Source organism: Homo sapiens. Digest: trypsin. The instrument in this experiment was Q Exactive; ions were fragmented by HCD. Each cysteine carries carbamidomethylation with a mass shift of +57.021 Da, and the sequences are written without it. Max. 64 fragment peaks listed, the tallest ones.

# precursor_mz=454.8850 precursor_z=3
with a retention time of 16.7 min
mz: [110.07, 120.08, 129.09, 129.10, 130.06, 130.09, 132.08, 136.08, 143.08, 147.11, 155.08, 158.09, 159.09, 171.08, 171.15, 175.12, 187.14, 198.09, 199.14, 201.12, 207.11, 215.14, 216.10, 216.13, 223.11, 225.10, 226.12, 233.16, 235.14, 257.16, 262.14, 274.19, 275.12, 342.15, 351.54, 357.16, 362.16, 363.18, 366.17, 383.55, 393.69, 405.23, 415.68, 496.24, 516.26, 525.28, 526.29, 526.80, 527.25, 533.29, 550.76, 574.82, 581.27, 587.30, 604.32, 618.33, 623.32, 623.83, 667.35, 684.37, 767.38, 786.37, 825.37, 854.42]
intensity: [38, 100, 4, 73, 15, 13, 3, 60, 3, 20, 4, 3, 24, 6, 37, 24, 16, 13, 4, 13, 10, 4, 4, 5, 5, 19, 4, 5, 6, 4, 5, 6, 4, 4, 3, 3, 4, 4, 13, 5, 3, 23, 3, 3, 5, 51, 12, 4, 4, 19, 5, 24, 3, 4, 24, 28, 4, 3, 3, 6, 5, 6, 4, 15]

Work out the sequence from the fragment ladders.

The precursor has m/z 454.8850 and charge 3+, which gives a neutral mass of 1361.633 Da.

Starting from water plus a proton (19.018), the y series reads from the C-terminus:
y1 175.12: +156.10 = R
y2 274.19: +99.07 = V
y3 405.23: +131.04 = M
y4 533.29: +128.06 = Q
y5 604.32: +71.03 = A
y6 767.38: +163.06 = Y
y7 854.42: +87.04 = S
Spacing between the final y ion and MH+: 508.22 = a stretch of undetermined residues

Result: <gap 508.22>SYAQMVR, incomplete where a mass is shown.

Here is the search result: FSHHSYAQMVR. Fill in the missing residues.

- FSHH: calculated 508.218, observed 508.22
Its calculated mass is 1361.630 Da, and the precursor gives 1361.633.

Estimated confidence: 0.99
Ion assignments:
175.12 y_1
274.19 y_2
405.23 y_3
533.29 y_4
604.32 y_5
767.38 y_6
854.42 y_7
496.24 y_8(2+)
415.68 b_7(2+)
158.09 y_1-NH3
257.16 y_2-NH3
516.26 y_4-NH3
207.11 a_2
225.10 int. SH
275.12 int. HH
110.07 immonium H
120.08 immonium F
136.08 immonium Y